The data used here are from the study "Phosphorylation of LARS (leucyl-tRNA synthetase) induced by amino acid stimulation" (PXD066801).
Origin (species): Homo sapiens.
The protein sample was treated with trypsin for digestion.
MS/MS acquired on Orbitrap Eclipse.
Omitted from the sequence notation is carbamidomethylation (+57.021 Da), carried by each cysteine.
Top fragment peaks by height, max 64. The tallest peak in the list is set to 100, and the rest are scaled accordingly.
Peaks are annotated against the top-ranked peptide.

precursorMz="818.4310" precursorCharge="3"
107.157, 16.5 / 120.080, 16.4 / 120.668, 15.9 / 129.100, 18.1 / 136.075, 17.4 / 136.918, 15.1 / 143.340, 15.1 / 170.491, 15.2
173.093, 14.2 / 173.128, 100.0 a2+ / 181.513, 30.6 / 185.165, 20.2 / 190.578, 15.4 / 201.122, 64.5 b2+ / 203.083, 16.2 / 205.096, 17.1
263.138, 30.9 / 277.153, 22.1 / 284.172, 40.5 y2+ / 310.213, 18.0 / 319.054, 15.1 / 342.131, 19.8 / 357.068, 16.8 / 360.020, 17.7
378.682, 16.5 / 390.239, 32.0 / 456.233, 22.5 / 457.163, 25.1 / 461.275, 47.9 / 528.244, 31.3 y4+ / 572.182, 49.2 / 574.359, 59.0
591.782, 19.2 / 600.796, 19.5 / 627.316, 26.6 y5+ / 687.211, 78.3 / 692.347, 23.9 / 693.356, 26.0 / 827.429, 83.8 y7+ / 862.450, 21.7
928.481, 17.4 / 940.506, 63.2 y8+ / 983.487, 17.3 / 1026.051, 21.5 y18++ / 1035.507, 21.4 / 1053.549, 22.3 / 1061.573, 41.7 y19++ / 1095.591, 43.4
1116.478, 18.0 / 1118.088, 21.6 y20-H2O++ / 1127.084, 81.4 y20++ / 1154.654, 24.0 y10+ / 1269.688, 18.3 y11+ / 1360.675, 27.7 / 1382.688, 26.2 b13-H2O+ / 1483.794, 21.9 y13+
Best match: TVMAM[+15.9949]GILHTIDTILTVVEDHK
Chance of being right: 0.99
Molecular formula: C107H181N27O34S2
Theoretical neutral mass: 2452.2706 Da
Mass error: +0.2 ppm
Share of listed intensity explained: 40%
Bonds covered: 11 of 21
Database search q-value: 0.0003
Precursor neutral mass: 2452.271 Da
Residues whose order the peaks leave open: T1-V2, M5-H9, T10-I11, T13-I14, T16-V17, E19-D20, H21-K22